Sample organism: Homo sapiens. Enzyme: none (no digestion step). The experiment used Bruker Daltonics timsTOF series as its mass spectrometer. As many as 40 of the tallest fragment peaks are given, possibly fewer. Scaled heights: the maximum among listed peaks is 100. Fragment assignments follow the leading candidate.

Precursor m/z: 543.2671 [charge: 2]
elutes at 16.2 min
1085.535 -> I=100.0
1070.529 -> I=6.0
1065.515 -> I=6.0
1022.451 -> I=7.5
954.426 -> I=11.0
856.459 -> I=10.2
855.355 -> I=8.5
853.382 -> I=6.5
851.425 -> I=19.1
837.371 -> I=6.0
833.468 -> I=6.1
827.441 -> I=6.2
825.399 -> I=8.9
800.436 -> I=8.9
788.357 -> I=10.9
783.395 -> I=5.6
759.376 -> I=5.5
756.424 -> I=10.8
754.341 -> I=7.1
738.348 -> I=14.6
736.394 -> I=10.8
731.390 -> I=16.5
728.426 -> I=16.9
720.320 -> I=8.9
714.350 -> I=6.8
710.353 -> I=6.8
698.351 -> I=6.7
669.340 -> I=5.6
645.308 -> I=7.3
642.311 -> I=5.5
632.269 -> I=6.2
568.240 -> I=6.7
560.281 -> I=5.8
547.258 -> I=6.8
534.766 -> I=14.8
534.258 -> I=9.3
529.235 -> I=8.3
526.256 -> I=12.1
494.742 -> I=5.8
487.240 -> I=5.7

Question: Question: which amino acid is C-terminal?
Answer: L/I (leucine or isoleucine).

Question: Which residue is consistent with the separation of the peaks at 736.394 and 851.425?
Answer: The difference is 115.031, which corresponds to aspartate (D), residue mass 115.027.

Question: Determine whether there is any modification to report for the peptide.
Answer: None to report.

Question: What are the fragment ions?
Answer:
  494.742 y8 2+
  526.256 y4
  534.258 prec-H2O 2+
  534.766 prec-NH3 2+
  560.281 b5
  736.394 y6
  825.399 b7
  851.425 y7
  954.426 b8
  1085.535 prec

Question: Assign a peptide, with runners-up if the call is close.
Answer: PHDPLHQEL (0.99)